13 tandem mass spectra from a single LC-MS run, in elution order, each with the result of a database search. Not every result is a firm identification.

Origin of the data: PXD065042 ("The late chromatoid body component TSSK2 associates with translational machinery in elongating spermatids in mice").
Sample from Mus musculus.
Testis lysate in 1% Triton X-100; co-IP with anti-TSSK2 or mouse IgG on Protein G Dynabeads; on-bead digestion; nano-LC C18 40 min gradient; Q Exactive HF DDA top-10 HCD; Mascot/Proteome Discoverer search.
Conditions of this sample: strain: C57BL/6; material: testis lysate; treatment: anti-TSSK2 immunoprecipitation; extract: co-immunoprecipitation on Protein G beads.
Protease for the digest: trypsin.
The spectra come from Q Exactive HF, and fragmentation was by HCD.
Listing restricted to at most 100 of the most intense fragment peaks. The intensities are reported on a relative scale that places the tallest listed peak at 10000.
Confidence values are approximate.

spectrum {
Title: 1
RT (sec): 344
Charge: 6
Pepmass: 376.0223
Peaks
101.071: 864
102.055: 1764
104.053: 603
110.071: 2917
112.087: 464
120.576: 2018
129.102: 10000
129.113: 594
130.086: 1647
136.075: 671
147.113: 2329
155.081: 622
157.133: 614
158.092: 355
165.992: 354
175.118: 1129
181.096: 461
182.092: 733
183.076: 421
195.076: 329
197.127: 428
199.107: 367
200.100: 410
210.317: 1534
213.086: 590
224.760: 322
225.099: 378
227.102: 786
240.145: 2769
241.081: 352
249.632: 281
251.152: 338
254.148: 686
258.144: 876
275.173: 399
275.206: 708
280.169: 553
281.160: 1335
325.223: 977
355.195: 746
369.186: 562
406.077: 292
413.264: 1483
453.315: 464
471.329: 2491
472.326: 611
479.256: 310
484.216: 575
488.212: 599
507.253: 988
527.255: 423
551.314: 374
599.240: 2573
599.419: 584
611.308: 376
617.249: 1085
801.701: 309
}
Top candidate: none found

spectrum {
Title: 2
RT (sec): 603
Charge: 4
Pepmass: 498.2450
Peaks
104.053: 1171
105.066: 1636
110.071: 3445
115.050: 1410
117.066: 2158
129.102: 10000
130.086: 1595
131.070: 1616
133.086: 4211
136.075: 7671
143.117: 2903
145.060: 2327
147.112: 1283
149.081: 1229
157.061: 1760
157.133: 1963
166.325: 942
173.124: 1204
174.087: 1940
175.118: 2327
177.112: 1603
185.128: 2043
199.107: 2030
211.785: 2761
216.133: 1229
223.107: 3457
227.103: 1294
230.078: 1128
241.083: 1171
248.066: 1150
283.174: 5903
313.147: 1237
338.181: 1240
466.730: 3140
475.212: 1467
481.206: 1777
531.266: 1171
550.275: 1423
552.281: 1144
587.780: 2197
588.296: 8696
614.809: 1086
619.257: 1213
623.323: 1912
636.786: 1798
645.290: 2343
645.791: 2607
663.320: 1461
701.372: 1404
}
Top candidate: GSSKDLLDNQSQEEQRR
P(correct): 90%
Chemical formula: C78H132N28O33
Backbone bonds with an ion: 7 of 16
Order not shown by the fragments: G1-S2, S3-D5, N9-Q10, S11-R16
Fragment matches:
175.118  y1+
466.730  y7++
587.780  y9++
645.290  y10++
145.060  b2+
475.212  b5+
588.296  b6+
117.066  a2+
645.791  y10++ isotope

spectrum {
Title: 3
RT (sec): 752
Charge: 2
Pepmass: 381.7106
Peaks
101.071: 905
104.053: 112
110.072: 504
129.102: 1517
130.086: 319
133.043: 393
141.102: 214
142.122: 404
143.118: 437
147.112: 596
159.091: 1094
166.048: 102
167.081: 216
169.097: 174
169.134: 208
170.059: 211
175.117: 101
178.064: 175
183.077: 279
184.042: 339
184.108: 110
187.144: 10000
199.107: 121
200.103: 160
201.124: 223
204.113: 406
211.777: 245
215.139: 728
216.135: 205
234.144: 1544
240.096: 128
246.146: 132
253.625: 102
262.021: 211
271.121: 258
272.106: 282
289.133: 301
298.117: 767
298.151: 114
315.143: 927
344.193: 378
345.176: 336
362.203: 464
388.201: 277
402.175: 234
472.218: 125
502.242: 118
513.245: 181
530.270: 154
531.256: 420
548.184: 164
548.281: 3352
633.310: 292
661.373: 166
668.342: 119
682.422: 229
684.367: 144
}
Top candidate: TLWGTGK
P(correct): 75%
Runners-up: something else [25%]
Fragment matches:
147.112  y1+
362.203  y4+
548.281  y5+
215.139  b2+
129.102  y1-H2O+
130.086  y1-NH3+
344.193  y4-H2O+
345.176  y4-NH3+
530.270  y5-H2O+
531.256  y5-NH3+
187.144  a2+
402.175  internal WGTG
159.091  W immonium

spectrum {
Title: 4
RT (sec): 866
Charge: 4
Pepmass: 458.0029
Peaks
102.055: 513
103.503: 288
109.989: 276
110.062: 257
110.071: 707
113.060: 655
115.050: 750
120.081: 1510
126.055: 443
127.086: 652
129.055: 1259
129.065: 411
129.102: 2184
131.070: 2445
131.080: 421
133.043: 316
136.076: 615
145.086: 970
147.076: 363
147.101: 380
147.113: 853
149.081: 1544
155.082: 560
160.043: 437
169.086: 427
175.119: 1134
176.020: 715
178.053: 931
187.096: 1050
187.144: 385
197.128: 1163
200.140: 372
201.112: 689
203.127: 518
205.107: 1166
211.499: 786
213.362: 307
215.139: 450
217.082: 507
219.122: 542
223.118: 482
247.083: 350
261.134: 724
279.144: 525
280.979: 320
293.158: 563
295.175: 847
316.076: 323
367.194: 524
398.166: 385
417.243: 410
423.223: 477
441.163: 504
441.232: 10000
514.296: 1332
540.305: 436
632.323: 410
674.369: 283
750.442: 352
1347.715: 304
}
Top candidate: not identified

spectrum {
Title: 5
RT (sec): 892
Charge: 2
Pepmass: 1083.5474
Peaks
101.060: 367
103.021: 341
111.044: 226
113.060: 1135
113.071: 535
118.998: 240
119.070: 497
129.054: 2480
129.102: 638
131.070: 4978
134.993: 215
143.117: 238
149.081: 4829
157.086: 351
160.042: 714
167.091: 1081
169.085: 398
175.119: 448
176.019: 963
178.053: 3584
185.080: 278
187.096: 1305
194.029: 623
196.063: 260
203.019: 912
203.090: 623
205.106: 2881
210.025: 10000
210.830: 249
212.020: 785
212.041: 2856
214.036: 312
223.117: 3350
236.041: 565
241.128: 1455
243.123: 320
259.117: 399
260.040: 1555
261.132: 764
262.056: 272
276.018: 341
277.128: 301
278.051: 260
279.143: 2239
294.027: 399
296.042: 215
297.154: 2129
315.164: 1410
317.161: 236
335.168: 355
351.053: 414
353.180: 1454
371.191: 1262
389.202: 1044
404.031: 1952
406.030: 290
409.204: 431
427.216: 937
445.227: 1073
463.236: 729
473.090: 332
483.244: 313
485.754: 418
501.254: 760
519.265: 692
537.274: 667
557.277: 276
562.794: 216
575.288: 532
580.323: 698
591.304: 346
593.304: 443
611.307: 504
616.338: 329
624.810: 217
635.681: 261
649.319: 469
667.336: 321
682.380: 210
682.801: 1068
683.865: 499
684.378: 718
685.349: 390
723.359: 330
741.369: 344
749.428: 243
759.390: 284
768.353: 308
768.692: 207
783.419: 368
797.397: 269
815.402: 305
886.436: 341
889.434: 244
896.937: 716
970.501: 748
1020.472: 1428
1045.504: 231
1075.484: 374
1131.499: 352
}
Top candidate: unidentified

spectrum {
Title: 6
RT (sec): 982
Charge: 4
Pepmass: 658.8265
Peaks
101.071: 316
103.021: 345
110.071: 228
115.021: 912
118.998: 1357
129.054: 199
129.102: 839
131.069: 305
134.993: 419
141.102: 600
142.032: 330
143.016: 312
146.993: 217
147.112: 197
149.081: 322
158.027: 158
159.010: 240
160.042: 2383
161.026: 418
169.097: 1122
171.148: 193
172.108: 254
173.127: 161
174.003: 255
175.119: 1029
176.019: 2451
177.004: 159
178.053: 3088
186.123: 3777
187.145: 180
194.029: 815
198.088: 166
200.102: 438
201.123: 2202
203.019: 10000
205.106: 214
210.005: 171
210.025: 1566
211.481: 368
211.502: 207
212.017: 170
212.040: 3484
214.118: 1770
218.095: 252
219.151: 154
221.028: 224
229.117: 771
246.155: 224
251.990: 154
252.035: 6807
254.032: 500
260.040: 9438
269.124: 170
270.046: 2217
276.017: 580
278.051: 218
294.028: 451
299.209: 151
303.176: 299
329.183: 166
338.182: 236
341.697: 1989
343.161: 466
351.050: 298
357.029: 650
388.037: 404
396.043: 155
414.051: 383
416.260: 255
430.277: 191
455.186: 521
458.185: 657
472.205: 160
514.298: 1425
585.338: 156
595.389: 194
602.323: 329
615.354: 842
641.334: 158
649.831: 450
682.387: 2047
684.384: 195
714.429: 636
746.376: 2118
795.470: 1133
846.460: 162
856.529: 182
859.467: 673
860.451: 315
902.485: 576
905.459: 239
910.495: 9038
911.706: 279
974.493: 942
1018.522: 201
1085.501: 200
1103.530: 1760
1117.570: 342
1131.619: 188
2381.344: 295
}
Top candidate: unidentified

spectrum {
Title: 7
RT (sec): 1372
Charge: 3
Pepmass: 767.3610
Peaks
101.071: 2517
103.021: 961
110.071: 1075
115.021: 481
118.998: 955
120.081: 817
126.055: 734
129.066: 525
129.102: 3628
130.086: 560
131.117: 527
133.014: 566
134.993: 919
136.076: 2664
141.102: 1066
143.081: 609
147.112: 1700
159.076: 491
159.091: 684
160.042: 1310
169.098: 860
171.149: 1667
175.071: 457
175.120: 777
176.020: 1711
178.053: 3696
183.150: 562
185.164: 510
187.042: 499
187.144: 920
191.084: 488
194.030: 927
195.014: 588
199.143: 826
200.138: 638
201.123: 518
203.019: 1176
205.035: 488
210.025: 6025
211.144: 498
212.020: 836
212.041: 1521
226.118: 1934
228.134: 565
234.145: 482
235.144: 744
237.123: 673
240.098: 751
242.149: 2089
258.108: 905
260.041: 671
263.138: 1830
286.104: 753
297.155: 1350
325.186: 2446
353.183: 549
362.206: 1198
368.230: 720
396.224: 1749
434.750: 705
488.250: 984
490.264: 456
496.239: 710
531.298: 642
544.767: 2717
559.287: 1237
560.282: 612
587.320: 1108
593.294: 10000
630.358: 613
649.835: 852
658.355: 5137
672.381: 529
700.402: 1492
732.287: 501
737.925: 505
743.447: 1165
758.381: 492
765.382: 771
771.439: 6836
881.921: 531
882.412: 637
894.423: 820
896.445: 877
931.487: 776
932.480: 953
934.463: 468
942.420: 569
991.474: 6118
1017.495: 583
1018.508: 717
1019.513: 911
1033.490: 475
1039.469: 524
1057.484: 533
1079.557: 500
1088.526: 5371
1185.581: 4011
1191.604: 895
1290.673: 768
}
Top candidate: none found

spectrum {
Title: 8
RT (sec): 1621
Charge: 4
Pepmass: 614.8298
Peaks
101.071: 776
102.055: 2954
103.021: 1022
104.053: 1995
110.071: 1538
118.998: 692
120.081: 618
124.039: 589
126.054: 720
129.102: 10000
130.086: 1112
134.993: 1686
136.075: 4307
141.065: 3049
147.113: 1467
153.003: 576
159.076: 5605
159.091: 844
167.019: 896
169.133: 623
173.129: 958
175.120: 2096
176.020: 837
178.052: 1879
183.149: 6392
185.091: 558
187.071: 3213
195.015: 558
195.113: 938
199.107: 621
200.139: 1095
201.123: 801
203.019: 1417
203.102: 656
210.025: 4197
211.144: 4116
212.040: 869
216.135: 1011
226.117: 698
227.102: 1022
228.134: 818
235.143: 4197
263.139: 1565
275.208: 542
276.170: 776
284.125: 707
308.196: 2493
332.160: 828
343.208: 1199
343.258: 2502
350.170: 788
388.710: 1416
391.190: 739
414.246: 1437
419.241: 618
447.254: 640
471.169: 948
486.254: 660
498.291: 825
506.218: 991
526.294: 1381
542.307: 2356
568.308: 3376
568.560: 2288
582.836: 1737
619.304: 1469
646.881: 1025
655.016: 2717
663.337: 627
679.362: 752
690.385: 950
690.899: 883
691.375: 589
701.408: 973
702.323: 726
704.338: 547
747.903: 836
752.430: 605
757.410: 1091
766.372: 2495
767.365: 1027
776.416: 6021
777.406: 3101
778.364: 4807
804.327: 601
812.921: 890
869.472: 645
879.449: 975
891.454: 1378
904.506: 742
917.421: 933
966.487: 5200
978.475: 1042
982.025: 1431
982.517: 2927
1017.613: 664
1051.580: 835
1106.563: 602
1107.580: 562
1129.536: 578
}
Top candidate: GEPPLPEEDLSKLFKPHQAPAR
P(correct): 99%
Chemical formula: C111H174N30O33
Backbone bonds with an ion: 14 of 21
Order not shown by the fragments: G1-E2, P4-L5, P6-D9, L10-S11, P20-A21
Fragment matches:
175.120  y1+
343.208  y3+
414.246  y4+
542.307  y5+
679.362  y6+
776.416  y7+
388.710  y7++
904.506  y8+
1051.580  y9+
526.294  y9++
582.836  y10++
646.881  y11++
498.291  y13+++
982.025  y17++
655.016  y17+++
757.410  y20+++
568.308  y20++++
187.071  b2+
284.125  b3+
263.139  y5-NH3++
159.076  a2+
308.196  internal PPL
471.169  internal PEED
663.337  internal PPLPEE
101.071  Q immonium
102.055  E immonium
110.071  H immonium
120.081  F immonium
568.560  y20++++ isotope

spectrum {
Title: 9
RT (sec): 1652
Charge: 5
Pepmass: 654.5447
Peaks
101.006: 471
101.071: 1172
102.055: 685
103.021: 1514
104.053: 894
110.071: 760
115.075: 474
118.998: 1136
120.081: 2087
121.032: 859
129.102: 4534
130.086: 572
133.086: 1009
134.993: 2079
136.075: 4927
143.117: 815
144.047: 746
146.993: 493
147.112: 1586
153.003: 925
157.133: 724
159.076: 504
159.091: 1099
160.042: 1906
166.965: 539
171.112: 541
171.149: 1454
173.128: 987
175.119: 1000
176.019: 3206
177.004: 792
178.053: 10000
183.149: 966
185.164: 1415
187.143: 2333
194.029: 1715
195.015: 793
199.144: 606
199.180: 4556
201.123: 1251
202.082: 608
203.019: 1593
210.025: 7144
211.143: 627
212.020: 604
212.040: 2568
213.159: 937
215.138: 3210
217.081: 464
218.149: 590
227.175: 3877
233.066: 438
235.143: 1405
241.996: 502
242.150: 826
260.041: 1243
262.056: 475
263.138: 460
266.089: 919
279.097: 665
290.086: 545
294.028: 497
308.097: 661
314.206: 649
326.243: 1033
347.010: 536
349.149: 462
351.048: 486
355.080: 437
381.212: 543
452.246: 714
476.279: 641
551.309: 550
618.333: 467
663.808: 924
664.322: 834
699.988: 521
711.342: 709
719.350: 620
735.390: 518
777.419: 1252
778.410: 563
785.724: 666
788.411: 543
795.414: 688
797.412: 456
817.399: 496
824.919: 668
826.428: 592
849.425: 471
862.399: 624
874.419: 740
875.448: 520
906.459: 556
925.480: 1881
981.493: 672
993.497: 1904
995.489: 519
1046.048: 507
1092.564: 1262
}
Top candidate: LLVYDTSDGTLLQPLKGHKDTVYC(cam)VAYAK
P(correct): 90%
Chemical formula: C148H234N36O45S
Backbone bonds with an ion: 13 of 28
Order not shown by the fragments: Y4-S7, D8-T10, L12-Q13, P14-V22
Fragment matches:
147.112  y1+
218.149  y2+
381.212  y3+
452.246  y4+
551.309  y5+
711.342  y6+
874.419  y7+
925.480  y16++
1046.048  y18++
735.390  y19+++
826.428  y22+++
227.175  b2+
326.243  b3+
129.102  y1-H2O+
130.086  y1-NH3+
201.123  y2-NH3+
719.350  y12-NH3++
199.180  a2+
101.071  Q immonium
110.071  H immonium
136.075  Y immonium

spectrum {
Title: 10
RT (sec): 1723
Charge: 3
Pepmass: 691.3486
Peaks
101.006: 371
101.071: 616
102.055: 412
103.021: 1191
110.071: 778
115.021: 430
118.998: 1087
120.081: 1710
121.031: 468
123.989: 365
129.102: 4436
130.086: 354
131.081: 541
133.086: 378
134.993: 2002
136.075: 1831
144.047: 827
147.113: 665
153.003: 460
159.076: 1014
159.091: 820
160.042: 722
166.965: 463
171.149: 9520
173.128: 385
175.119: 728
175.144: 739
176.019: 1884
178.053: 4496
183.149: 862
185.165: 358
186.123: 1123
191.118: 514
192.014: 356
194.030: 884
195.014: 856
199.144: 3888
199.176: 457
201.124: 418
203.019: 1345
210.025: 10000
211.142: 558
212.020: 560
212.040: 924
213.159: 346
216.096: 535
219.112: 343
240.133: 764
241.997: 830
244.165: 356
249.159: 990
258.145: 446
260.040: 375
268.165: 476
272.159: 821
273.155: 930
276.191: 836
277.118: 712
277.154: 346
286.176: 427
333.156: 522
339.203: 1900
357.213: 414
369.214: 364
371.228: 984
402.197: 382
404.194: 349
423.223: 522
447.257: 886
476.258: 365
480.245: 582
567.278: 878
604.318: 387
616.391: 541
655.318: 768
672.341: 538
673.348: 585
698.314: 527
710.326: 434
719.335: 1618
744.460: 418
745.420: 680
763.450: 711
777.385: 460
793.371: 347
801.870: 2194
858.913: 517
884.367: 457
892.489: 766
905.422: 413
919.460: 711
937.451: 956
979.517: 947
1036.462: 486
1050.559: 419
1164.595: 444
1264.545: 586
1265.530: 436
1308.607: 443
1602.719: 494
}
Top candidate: no reliable match

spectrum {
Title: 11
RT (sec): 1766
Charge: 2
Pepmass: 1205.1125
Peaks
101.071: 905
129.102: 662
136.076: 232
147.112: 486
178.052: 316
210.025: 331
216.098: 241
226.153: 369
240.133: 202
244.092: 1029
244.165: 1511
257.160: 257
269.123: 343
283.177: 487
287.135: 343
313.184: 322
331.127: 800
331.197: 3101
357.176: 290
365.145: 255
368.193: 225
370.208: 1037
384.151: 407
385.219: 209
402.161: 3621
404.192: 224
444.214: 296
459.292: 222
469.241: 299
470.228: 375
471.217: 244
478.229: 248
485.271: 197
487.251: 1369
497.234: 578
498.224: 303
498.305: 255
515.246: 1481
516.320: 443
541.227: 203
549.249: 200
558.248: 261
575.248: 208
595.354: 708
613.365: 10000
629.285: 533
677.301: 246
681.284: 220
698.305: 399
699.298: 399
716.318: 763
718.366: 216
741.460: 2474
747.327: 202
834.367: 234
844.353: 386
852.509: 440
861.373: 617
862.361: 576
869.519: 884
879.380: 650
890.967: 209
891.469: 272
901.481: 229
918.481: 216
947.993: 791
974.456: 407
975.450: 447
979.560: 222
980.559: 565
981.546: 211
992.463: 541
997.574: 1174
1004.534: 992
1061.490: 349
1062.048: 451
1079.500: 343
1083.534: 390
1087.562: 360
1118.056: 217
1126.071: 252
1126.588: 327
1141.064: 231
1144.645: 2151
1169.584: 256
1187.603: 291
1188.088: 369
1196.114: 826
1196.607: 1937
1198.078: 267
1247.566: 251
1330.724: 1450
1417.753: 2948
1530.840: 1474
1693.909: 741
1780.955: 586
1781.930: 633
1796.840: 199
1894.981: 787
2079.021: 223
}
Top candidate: ASQDINSYLSWFQQKPGKSPK
P(correct): 99%
Chemical formula: C109H165N29O33
Backbone bonds with an ion: 20 of 20
Order not shown by the fragments: none
Fragment matches:
147.112  y1+
244.165  y2+
331.197  y3+
459.292  y4+
516.320  y5+
613.365  y6+
741.460  y7+
869.519  y8+
997.574  y9+
1144.645  y10+
1330.724  y11+
1417.753  y12+
1530.840  y13+
1693.909  y14+
890.967  y15++
1894.981  y16+
947.993  y16++
1004.534  y17++
1062.048  y18++
1126.071  y19++
1169.584  y20++
287.135  b3+
402.161  b4+
515.246  b5+
629.285  b6+
716.318  b7+
879.380  b8+
992.463  b9+
1079.500  b10+
1796.840  b15+
2079.021  b18+
1083.534  b19++
129.102  y1-H2O+
226.153  y2-H2O+
313.184  y3-H2O+
498.305  y5-H2O+
595.354  y6-H2O+
979.560  y9-H2O+
980.559  y9-NH3+
269.123  b3-H2O+
384.151  b4-H2O+
497.234  b5-H2O+
498.224  b5-NH3+
698.305  b7-H2O+
699.298  b7-NH3+
861.373  b8-H2O+
862.361  b8-NH3+
974.456  b9-H2O+
975.450  b9-NH3+
1061.490  b10-H2O+
1247.566  b11-H2O+
487.251  a5+
1196.114  parent-H2O++
1196.607  parent-NH3++
216.098  internal SQ
244.092  internal QD
257.160  internal QK
283.177  internal KPG
357.176  internal QDI
365.145  internal NSY
370.208  internal PGKS
385.219  internal QQK
404.192  internal FQQ
471.217  internal QDIN
478.229  internal INSY
101.071  Q immonium
136.076  Y immonium
891.469  y15++ isotope

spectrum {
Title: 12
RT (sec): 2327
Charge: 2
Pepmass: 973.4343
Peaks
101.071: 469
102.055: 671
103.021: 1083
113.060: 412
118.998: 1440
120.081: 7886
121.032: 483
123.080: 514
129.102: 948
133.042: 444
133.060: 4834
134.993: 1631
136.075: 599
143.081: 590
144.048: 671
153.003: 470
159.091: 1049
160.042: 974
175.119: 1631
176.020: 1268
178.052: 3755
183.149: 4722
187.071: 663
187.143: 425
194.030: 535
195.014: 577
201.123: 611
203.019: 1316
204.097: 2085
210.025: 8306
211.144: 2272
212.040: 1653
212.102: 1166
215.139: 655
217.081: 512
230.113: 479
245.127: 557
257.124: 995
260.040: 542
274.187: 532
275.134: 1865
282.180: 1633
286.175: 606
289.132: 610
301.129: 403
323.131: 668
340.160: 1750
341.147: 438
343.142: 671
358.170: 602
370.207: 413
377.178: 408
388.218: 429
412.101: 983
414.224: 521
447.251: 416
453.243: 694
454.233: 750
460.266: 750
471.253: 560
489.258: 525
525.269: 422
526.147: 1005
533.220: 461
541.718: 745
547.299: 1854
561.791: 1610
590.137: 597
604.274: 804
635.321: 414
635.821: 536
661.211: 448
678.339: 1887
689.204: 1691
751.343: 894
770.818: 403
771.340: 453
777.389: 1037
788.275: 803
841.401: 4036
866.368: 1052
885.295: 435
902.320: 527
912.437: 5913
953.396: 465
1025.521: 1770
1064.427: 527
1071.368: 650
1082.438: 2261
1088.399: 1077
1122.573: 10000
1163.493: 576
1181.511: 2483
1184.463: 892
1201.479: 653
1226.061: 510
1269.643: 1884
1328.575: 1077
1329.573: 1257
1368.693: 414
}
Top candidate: no peptide assigned

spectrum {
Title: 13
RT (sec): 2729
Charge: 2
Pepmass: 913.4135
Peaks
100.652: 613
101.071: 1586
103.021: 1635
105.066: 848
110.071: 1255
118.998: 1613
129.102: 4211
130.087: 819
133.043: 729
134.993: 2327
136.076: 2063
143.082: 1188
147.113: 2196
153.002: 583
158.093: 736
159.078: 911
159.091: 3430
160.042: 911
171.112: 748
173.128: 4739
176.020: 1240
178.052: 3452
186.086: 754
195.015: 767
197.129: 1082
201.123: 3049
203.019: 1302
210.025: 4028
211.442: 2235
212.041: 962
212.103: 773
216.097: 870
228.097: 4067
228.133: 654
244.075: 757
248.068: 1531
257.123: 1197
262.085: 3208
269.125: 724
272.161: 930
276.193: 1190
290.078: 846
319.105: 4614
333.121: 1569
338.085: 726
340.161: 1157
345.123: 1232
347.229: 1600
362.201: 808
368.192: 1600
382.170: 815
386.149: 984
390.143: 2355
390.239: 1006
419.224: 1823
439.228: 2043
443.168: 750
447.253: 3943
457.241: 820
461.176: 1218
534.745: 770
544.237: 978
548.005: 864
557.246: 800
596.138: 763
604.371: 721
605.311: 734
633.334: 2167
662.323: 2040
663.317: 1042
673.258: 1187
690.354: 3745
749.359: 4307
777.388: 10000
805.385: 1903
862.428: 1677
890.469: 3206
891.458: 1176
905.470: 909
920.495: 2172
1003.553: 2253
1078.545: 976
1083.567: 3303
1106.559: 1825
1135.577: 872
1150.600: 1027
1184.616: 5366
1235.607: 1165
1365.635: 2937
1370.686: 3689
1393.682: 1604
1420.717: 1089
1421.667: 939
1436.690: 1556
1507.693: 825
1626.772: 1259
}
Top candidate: no peptide assigned
A peptide near this m/z would explain some peaks: TVAGGAWTYNTTSAVTVK, 2+, precursor 913.96. Ions: y1+ 147.113, b2+ 201.123, b3+ 272.161, y3+ 347.229, b6+ 457.241, y10+ 1083.567, y11+ 1184.616, y12+ 1370.686